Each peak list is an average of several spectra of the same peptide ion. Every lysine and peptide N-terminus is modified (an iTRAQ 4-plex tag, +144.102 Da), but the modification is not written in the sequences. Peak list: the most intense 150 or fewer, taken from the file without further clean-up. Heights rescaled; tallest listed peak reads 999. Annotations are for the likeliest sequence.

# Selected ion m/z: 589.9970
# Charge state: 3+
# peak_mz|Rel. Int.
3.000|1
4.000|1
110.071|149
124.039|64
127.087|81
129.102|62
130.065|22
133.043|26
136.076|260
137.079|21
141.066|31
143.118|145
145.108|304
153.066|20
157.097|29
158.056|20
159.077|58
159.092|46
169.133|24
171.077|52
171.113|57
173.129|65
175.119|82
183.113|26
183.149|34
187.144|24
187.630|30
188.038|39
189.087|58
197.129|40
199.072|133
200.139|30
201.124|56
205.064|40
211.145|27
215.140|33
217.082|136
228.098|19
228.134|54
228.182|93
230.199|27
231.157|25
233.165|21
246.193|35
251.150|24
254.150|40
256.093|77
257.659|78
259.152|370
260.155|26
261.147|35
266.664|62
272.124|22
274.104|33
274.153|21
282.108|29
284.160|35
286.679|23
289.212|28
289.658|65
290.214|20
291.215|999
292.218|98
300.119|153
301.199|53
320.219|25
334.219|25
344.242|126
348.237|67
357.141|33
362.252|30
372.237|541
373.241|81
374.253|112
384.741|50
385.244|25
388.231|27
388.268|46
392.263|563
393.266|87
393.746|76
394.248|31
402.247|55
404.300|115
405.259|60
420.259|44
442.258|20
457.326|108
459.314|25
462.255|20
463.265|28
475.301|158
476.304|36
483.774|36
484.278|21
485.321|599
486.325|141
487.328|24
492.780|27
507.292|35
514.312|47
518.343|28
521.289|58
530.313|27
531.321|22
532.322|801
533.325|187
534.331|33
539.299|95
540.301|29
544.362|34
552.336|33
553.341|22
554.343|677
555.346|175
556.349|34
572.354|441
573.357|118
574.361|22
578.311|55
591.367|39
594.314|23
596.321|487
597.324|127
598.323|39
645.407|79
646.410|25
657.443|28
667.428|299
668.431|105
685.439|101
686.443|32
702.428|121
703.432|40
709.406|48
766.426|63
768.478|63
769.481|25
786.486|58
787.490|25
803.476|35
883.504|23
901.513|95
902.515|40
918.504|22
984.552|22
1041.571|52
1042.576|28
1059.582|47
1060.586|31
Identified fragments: [(141.07, "TG-H2O internal"), (143.12, "GI-CO internal"), (145.11, "cleaved tag"), (159.08, "TG internal"), (171.11, "GI internal"), (173.13, "LS-CO internal"), (183.11, "LS-H2O internal"), (187.14, "IT-CO internal"), (187.63, "y(2)-H2O 2+"), (189.09, "TD-CO internal"), (197.13, "IT-H2O internal"), (199.07, "TD-H2O internal"), (201.12, "LS internal"), (205.06, "GM[Oxidation] internal"), (215.14, "IT internal"), (217.08, "TD internal"), (228.13, "GIG internal"), (231.16, "a(1)"), (256.09, "DTG-H2O internal"), (259.15, "b(1)"), (260.16, "b(1) iso1"), (261.15, "y(3)-H2O 2+"), (274.10, "DTG internal"), (289.66, "y(4)-H2O 2+"), (291.22, "y(1)"), (292.22, "y(1) iso1"), (344.24, "a(2)"), (372.24, "b(2)"), (373.24, "b(2) iso1"), (374.25, "y(2)-H2O"), (392.26, "y(2)"), (393.27, "y(2) iso1"), (457.33, "a(3)"), (475.30, "y(3)-CH4SO"), (476.30, "y(3)-CH4SO iso1"), (485.32, "b(3)"), (486.33, "b(3) iso1"), (487.33, "b(3) iso2"), (521.29, "y(3)-H2O"), (532.32, "y(4)-CH4SO"), (533.33, "y(4)-CH4SO iso1"), (534.33, "y(4)-CH4SO iso2"), (539.30, "y(3)"), (540.30, "y(3) iso1"), (544.36, "a(4)"), (554.34, "b(4)-H2O"), (555.35, "b(4)-H2O iso1"), (556.35, "b(4)-H2O iso2"), (572.35, "b(4)"), (573.36, "b(4) iso1"), (574.36, "b(4) iso2"), (578.31, "y(4)-H2O"), (596.32, "y(4)"), (597.32, "y(4) iso1"), (598.32, "y(4) iso2"), (645.41, "y(5)-CH4SO"), (646.41, "y(5)-CH4SO iso1"), (657.44, "a(5)"), (667.43, "b(5)-H2O"), (668.43, "b(5)-H2O iso1"), (685.44, "b(5)"), (686.44, "b(5) iso1"), (702.43, "y(6)-CH4SO"), (703.43, "y(6)-CH4SO iso1"), (709.41, "y(5)"), (766.43, "y(6)"), (768.48, "b(6)-H2O"), (769.48, "b(6)-H2O iso1"), (786.49, "b(6)"), (787.49, "b(6) iso1"), (803.48, "y(7)-CH4SO"), (883.50, "b(7)-H2O"), (901.51, "b(7)"), (902.52, "b(7) iso1"), (918.50, "y(8)-CH4SO"), (984.55, "b(8)-H2O"), (1041.57, "b(9)-H2O"), (1042.58, "b(9)-H2O iso1"), (1059.58, "b(9)"), (1060.59, "b(9) iso1")]
Hits:
#1 NILSITDTGIGM[Oxidation]TK (firm)
Molecular formula: C70[13C]6H134N18[15N]2O25S; Monoisotopic mass: 1766.9692 Da; Bond coverage: 13 of 13

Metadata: Sample species: Plasmodium falciparum. Fragment ions were generated by HCD.